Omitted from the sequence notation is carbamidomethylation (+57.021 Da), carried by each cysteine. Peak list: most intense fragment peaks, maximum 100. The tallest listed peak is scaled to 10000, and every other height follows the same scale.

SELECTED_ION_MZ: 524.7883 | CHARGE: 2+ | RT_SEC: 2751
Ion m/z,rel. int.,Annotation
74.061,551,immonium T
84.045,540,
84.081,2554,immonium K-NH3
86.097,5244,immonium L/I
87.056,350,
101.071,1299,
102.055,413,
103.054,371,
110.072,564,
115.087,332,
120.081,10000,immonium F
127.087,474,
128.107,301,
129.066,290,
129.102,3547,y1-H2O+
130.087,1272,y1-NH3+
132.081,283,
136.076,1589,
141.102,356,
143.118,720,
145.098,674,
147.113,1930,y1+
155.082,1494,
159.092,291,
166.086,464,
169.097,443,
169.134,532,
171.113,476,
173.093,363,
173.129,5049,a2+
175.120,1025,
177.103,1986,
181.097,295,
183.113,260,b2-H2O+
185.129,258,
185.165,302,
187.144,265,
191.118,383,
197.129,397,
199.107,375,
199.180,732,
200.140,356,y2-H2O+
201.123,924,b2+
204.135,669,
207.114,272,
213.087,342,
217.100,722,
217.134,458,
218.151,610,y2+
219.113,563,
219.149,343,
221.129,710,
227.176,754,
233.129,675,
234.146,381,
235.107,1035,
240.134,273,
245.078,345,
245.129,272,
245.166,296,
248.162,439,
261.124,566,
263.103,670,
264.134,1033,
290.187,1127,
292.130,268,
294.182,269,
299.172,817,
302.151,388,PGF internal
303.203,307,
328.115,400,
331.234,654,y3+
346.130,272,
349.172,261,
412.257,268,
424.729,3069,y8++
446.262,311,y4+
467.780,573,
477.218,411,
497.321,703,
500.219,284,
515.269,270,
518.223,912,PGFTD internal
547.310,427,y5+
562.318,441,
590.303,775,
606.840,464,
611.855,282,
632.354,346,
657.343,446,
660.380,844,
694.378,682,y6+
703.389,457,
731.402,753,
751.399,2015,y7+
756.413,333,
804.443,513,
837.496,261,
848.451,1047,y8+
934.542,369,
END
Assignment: SIPGFTDLAK - 0.99
Modified residues: none | Calculated mass: 1047.5601 Da | Error: +1.9 ppm | Cleavages seen: 8 of 9 | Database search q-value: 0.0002 | Source protein: Enoyl-[acyl-carrier-protein] reductase [NADH] (fabI, A0ABY6I3I3) | Neutral mass: 1047.562 Da | Order not shown by the fragments: S1-I2

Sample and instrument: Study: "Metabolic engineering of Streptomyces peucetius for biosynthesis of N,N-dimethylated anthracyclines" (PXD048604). Sample origin: Streptomyces peucetius subsp. caesius. Protease: trypsin. Instrument: Q Exactive HF; fragmentation: HCD.